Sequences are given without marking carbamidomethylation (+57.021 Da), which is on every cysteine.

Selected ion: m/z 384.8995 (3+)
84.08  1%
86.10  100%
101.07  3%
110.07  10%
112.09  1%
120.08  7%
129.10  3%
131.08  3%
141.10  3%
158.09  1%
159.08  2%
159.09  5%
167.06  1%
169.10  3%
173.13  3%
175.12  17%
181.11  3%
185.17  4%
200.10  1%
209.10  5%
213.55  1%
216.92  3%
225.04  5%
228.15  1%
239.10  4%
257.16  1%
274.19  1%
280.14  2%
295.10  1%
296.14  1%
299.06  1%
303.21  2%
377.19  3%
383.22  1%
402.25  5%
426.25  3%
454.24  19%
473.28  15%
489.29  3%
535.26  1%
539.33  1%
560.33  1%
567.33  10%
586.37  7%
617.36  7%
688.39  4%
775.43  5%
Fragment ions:
y1	175.12
y2	274.19
y3	402.25
y4	473.28
y5	586.37
b2	228.15
b4	454.24
b5	567.33
y1-NH3	158.09
y2-NH3	257.16
a4	426.25
a5	539.33
int. AP-CO	141.10
int. AP	169.10
int. AQ	200.10
imm L/I	86.10
imm Q	101.07
imm R-NH3	112.09
What it could be:
1) RAPEIIAQVR, probability 99%
Error: -0.7 ppm
Backbone bonds with an ion: 7 of 9
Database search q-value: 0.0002
From protein: Uncharacterized protein (NMQ05_11275, A0ACD4B225)
Neutral mass: 1151.677 Da

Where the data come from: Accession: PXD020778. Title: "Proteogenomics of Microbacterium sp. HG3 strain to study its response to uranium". Species sampled: Microbacterium sp. Conditions of this sample: strain: HG3. Digestion: trypsin. MS used: Q Exactive HF.